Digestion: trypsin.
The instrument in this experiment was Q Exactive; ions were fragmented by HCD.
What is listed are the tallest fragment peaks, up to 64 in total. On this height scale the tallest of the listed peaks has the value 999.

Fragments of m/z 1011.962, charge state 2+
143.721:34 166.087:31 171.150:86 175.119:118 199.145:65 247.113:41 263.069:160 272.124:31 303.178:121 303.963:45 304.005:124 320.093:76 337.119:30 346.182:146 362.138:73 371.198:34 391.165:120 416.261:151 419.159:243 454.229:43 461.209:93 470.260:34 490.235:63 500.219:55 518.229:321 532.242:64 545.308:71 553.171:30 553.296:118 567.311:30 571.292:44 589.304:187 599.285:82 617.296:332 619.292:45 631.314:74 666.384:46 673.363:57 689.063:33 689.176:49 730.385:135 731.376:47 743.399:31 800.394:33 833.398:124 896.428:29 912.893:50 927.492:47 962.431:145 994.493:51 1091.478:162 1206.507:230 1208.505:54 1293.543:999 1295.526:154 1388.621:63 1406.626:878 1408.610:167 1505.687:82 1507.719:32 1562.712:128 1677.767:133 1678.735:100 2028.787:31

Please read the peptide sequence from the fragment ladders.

Neutral mass 2021.909 Da (precursor m/z 1011.962, 2+).

For the y series, read from the C-terminus and start from water plus a proton (19.018):
y1 175.119: +156.101 = R
y2 303.178: +128.059 = Q
y3 416.261: +113.083 = L/I
y4 545.308: +129.047 = E
y5 673.363: +128.055 = Q
y6 833.398: +160.035 = C(+57.02)
y7 962.431: +129.033 = E
y8 1091.478: +129.047 = E
y9 1206.507: +115.029 = D
y10 1293.543: +87.036 = S
y11 1406.626: +113.083 = L/I
y12 1505.687: +99.061 = V
y13 1562.712: +57.025 = G
From the end of the y ladder to the whole peptide (MH+): 460.20 = an open gap

Reading the b ions from the N-terminus, with a proton (1.007) as the start:
b2 199.145: +198.138 = possibly V + V
b3 346.182: +147.037 = M(+15.99)
b4 461.209: +115.027 = D
b5 518.229: +57.020 = G
b6 617.296: +99.067 = V
b7 730.385: +113.089 = L/I

Putting the steps together: [198.138 Da]M(+15.99)DGVLSDEEC(+57.02)QELQR. This is not a full sequence. Each L may be isoleucine.

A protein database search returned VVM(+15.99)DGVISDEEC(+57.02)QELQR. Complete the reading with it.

Gap 198.138 -> VV (198.137)
Whole peptide: calculated 2021.903 Da, measured 2021.909.

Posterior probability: 99%
What each peak is: a2 at 171.15, y1 at 175.12, b2 at 199.15, internal VM(+15.99) at 247.11, internal M(+15.99)D at 263.07, internal DGV at 272.12, y2 at 303.18, internal M(+15.99)DG at 320.09, b3 at 346.18, internal VM(+15.99)D at 362.14, y3 at 416.26, internal VM(+15.99)DG at 419.16, b5-CH4SO at 454.23, b4 at 461.21, a5 at 490.24, b5-H2O at 500.22, b5 at 518.23, y4 at 545.31, b6-CH4SO at 553.30, a6 at 589.30, b6-H2O at 599.29, b6 at 617.30, b7-CH4SO at 666.38, y5 at 673.36, b7 at 730.39, y6 at 833.40, y15++ at 912.89, y7 at 962.43, y8 at 1091.48, y9 at 1206.51, y10 at 1293.54, y11-H2O at 1388.62, y11 at 1406.63, y12 at 1505.69, y13 at 1562.71, y14 at 1677.77